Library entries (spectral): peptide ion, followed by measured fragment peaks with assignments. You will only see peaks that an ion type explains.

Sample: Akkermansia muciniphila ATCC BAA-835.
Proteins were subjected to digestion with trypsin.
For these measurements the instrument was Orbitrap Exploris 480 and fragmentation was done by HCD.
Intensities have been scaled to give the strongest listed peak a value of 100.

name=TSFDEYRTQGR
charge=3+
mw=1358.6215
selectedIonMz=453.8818
"Peak m/z","abundance","annotation"
"101.071","2","imm(Q)"
"112.087","2","imm(R-17)"
"120.081","27","imm(F)"
"136.076","4","imm(Y)"
"161.092","33","a(2)"
"162.093","2","a(2) isotope"
"171.077","4","b(2)-18"
"175.119","5","y(1)"
"189.087","14","b(2)"
"207.113","10","SF-28 internal"
"232.140","2","y(2)"
"235.108","5","SF internal"
"245.077","2","DE internal"
"263.104","3","FD internal"
"360.199","2","y(3)"
"382.194","2","y(6)-17^2"
"390.708","33","y(6)^2"
"443.230","2","y(4)-18"
"446.224","4","y(7)-18^2"
"461.246","7","y(4)"
"503.734","2","y(8)-18^2"
"504.236","2","y(8)-18^2 isotope"
"512.744","50","y(8)^2"
"577.769","4","y(9)-17^2"
"586.278","100","y(9)^2"
"600.320","3","y(5)-17"
"620.788","9","y(10)-18^2"
"629.793","65","y(10)^2"
"763.381","6","y(6)-17"
"780.404","4","y(6)"
"892.428","3","y(7)-17"
"1007.453","7","y(8)-17"
Confidence in the match: near certain

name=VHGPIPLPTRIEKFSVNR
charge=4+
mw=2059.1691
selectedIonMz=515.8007
"Peak m/z","abundance","annotation"
"110.071","11","imm(H)"
"120.081","7","imm(F)"
"127.087","5","GP-28 internal"
"155.081","14","GP internal"
"175.120","5","y(1)"
"183.149","9","PI-28 internal"
"195.088","2","HG internal"
"209.139","5","a(2)"
"211.144","5","PI internal"
"237.134","20","b(2)"
"294.156","5","b(3)"
"301.176","9","b(6)^2"
"388.230","3","y(3)"
"405.224","9","HGPI internal"
"449.588","8","y(11)^3"
"475.263","12","y(4)"
"491.031","6","y(17)^4"
"491.281","9","y(17)^4 isotope"
"504.292","32","b(5)"
"519.633","5","y(13)^3"
"519.969","5","y(13)^3 isotope"
"622.331","5","y(5)"
"625.352","3","y(10)^2"
"664.880","5","y(11)-18^2"
"665.370","9","y(11)-17^2"
"673.880","100","y(11)^2"
"714.426","2","b(7)"
"725.430","3","PTRIEK internal"
"730.420","9","y(12)^2"
"778.949","66","y(13)^2"
"835.497","2","y(14)^2"
Confidence in the match: near certain